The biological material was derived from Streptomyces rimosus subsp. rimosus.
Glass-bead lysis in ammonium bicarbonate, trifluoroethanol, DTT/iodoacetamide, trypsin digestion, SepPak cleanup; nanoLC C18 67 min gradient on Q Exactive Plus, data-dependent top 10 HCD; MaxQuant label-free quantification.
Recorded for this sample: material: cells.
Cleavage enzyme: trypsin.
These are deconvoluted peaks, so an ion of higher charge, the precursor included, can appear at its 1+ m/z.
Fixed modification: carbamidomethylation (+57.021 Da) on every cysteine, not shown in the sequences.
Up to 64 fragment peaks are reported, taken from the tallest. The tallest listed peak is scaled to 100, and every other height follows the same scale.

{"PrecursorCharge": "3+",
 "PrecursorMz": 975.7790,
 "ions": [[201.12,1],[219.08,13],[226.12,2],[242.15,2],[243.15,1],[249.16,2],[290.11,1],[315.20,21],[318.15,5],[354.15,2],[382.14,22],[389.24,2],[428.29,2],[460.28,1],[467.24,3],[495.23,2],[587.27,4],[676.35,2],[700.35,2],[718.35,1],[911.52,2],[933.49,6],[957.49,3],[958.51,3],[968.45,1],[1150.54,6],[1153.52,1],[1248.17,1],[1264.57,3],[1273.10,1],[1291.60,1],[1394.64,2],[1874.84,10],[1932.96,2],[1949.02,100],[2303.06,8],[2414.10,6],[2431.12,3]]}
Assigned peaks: y3 at 315.20 | y4 at 428.29 | y8 at 933.49 | y10 at 1150.54 | y18 at 1874.84 | y22 at 2303.06 | y23 at 2431.12 | b2 at 219.08 | b3 at 382.14 | b4 at 495.23 | y2-NH3 at 201.12 | y23-NH3 at 2414.10 | b3-CH4SO at 318.15 | a3 at 354.15 | PGA internal at 226.12 | IQ internal at 242.15 | NK internal at 243.15
Best candidate: M(+15.99)AYIQGENKPTGPGAEDGCPFCTIPAK [90%]
PTMs: oxidation on M1 | Precursor error: +0.3 ppm | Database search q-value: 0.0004 | Protein: AP-4-A phosphorylase (SRIMR7_34150, A0ABY3ZAV0) | Taxon: Streptomyces rimosus | Observed mass: 2924.315 Da | Residues the ladder does not order: M1-A2, G6-K9, P10-D17, G18-C19, P20-T23, P25-K27